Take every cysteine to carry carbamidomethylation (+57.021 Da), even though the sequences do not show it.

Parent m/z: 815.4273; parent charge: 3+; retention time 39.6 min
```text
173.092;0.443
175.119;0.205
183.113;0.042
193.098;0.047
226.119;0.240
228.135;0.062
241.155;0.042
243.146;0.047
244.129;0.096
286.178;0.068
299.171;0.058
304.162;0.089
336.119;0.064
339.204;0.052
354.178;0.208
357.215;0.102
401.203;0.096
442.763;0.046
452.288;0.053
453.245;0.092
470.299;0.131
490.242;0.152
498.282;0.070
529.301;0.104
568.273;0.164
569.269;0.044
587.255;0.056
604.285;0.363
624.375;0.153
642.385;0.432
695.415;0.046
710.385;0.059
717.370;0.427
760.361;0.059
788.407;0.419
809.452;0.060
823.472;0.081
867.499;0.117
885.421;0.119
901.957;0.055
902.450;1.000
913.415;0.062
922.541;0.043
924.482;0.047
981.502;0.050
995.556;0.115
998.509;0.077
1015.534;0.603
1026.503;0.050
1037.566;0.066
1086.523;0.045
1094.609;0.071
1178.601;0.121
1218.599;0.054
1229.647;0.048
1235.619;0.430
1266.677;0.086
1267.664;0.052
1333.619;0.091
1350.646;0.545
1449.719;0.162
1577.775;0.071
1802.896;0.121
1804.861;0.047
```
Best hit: TALDKLPQQVDGYLNALNWER (high)
Mods: none; Error: +4.3 ppm; Cleavages seen: 18 of 20; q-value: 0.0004; Residues the ladder does not order: T1-A2, P7-Q8
Matched peaks:
b2	173.092
y1	175.119
int(PQ)	226.119
int(QV)	228.135
int(DK)	244.129
b3	286.178
int(LNA)	299.171
y2	304.162
int(DGY)	336.119
int(LPQ)	339.204
int(PQQ)	354.178
int(LDK)	357.215
b4	401.203
int(PQQV)	453.245
int(LDKL)	470.299
y3	490.242
b9^2	498.282
b5	529.301
int(PQQVD)	568.273
y4-17	587.255
y4	604.285
b6-18	624.375
b6	642.385
y5	717.370
y6	788.407
b8	867.499
y7-17	885.421
y15^2	901.957
y7	902.450
b9	995.556
y8-17	998.509
y8	1015.534
y9	1178.601
y10-17	1218.599
y10	1235.619
b12	1266.677
y11-17	1333.619
y11	1350.646
y12	1449.719
y13	1577.775
y15	1802.896

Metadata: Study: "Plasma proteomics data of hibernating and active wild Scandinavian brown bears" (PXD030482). The analysed material came from Ursus arctos arctos. Sample conditions: material: blood plasma (EDTA); extract: 50K MWCO filter permeate. Proteins were cut into peptides with trypsin. Acquisition: HCD on Q Exactive HF.